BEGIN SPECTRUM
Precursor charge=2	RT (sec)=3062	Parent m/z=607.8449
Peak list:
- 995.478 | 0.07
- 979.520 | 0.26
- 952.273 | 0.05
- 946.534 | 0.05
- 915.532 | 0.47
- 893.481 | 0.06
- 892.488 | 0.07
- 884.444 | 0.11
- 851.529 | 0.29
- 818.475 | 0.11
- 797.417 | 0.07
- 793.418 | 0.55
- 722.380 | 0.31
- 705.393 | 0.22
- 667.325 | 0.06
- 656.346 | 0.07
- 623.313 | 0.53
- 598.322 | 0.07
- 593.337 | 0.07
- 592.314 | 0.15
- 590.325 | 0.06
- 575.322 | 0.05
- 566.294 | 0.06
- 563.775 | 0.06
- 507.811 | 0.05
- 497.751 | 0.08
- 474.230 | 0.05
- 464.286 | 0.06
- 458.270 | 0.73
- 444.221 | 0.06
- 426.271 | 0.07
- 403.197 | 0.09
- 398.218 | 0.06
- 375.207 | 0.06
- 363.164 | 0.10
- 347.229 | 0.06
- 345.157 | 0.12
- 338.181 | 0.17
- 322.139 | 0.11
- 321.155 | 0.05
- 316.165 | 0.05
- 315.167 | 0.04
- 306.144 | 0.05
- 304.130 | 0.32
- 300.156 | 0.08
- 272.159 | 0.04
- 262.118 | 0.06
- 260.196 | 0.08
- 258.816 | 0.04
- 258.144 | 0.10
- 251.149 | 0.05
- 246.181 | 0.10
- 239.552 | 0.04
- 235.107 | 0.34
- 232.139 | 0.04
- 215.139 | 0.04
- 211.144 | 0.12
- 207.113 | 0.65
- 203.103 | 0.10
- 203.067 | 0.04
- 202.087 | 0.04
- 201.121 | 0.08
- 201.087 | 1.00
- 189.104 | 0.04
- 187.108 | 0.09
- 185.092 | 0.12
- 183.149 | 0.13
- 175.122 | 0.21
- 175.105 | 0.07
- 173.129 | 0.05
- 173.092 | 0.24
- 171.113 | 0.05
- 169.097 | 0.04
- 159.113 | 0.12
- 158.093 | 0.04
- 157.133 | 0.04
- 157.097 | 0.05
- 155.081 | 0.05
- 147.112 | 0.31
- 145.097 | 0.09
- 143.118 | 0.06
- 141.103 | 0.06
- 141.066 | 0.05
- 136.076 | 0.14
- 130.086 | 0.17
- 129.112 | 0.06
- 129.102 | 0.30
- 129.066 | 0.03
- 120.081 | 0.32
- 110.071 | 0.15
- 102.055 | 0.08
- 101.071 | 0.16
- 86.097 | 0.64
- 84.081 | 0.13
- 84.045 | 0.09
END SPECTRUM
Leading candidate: AEVPLIM[+15.9949]NAIK (99%)
Backbone bonds with an ion: 8 of 10 | Organism: Bos taurus | Order not fixed by the main ion series: A1-E2, M7-N8
Annotated peaks:
| m/z | ion |
|---|---|
| 84.045 | immonium E-H2O |
| 84.081 | immonium K-NH3 |
| 86.097 | immonium L/I |
| 102.055 | immonium E |
| 129.102 | y1-H2O |
| 130.086 | y1-NH3 |
| 147.112 | y1 |
| 173.092 | a2 |
| 201.087 | b2 |
| 260.196 | y2 |
| 272.159 | a3 |
| 300.156 | b3 |
| 426.271 | y8-CH4SO^2 |
| 458.270 | y8^2 |
| 507.811 | y9^2 |
| 592.314 | y5 |
| 656.346 | int(PLIM[+15.9949]NA) |
| 705.393 | y6 |
| 818.475 | y7 |
| 851.529 | y8-CH4SO |
| 884.444 | b8 |
| 915.532 | y8 |
Likely also present: SFSVAVGVEYR, 2+, precursor 607.31. Ions: b2 235.107, b3 322.139, y2 338.181, y4 566.294, y5 623.313, y6 722.380, y7 793.418, y8 892.488, y9 979.520

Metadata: Origin (species): Bos taurus. Cleavage enzyme: trypsin. Run on Q Exactive HF.